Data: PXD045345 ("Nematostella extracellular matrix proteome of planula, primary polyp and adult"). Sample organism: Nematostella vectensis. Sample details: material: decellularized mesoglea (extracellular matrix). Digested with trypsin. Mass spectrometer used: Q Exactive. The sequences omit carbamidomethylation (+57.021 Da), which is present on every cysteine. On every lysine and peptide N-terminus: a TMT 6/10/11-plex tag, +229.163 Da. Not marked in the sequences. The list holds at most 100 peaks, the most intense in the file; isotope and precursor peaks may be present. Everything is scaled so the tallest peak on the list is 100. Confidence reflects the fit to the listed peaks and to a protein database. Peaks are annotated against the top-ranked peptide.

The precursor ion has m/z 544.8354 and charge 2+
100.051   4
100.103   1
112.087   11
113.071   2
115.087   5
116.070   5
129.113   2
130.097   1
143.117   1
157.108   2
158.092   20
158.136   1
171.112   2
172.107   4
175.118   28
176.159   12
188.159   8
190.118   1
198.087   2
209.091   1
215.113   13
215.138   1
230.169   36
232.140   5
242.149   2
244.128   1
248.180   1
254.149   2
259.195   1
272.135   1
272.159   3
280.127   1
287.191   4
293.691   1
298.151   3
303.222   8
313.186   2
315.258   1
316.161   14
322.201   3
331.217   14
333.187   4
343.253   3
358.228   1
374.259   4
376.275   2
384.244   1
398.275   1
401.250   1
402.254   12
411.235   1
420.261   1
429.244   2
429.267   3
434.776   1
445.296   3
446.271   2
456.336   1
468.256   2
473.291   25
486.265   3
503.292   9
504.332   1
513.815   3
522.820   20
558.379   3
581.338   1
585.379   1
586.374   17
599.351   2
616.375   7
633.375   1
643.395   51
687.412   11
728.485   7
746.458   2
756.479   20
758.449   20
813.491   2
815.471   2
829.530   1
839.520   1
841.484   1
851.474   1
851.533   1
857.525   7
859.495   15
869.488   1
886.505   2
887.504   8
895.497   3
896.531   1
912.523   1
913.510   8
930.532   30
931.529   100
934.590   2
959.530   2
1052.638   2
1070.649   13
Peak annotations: 112.087 (immonium R-NH3), 129.113 (immonium R), 143.117 (internal-LG-CO), 157.108 (y1-H2O), 158.092 (y1-NH3), 171.112 (internal-LG), 175.118 (y1), 215.113 (y2-NH3), 215.138 (internal-LT), 230.169 (tag ion), 232.140 (y2), 242.149 (internal-ALG), 254.149 (internal-GLT-H2O), 272.159 (internal-GLT), 303.222 (a1), 313.186 (internal-AALG), 316.161 (y3-NH3), 331.217 (b1), 333.187 (y3), 374.259 (a2), 384.244 (b2-H2O), 402.254 (b2), 429.244 (y4-NH3), 445.296 (a3), 446.271 (y4), 473.291 (b3), 486.265 (y5-NH3), 503.292 (y5), 558.379 (a4), 586.374 (b4), 599.351 (y6-NH3), 616.375 (y6), 643.395 (b5), 687.412 (y7), 728.485 (a6), 756.479 (b6), 758.449 (y8), 829.530 (a7), 839.520 (b7-H2O), 857.525 (b7), 896.531 (b8-H2O)
Suggested sequence: TAALGLTGR
How sure: high
Mods: only the fixed ones; Molecular formula: C44[13C]4H86N13[15N]O14; Calculated mass: 1087.6552 Da; Precursor error: +0.9 ppm; Intensity explained: 55%; Backbone bonds with an ion: 8 of 8; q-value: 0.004; Protein match: Thyroglobulin type-1 domain-containing protein (NEMVEDRAFT_v1g85342, A7RL43); Position in protein: 59-67; Species: Nematostella vectensis; Residues the ladder does not order: none